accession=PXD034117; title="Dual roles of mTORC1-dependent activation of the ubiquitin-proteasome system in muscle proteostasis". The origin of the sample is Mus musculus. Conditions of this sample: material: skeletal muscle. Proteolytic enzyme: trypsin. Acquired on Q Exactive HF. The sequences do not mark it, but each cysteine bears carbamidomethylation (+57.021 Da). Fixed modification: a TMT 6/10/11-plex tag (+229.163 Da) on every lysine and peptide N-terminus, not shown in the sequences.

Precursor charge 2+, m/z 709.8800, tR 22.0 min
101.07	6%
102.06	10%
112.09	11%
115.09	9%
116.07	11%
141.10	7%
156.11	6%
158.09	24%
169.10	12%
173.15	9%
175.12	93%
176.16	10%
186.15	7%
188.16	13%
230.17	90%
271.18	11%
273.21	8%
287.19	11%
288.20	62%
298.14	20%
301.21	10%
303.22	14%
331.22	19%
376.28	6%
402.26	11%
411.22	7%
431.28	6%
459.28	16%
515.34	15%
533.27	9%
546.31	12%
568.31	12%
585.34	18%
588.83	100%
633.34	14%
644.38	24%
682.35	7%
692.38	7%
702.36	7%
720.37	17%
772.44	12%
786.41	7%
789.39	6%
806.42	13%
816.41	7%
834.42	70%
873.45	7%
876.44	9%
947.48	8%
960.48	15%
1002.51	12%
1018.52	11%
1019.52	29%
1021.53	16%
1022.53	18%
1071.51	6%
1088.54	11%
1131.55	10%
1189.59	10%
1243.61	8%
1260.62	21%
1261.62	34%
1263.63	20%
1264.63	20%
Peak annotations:
imm Q 101.07
imm E 102.06
imm R-NH3 112.09
PA-CO internal 141.10
y1-NH3 158.09
PA internal 169.10
y1 175.12
whole tag 230.17
y2-NH3 271.18
y2 288.20
PAE internal 298.14
a1 303.22
b1 331.22
PAEL internal 411.22
a2 431.28
b2 459.28
b3 546.31
y5-NH3 568.31
y5 585.34
b4 633.34
y6-NH3 682.35
a5 692.38
b5-H2O 702.36
b5 720.37
y7 786.41
a6 806.42
b6-H2O 816.41
b6 834.42
y8 873.45
y9 960.48
b8 1002.51
y10-NH3 1071.51
y10 1088.54
b9 1131.55
Shortlist:
1. TQSSSNPAELR (very high, 99%)
Modifications: only the fixed ones | Monoisotopic mass: 1417.7364 Da | Error: +6.4 ppm | Intensity explained: 58% | Bond coverage: 9 of 10 | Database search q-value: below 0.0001 | Source protein: Phosphatidylinositol 3-kinase regulatory subunit alpha (Pik3r1, P26450) | Order not shown by the fragments: P7-A8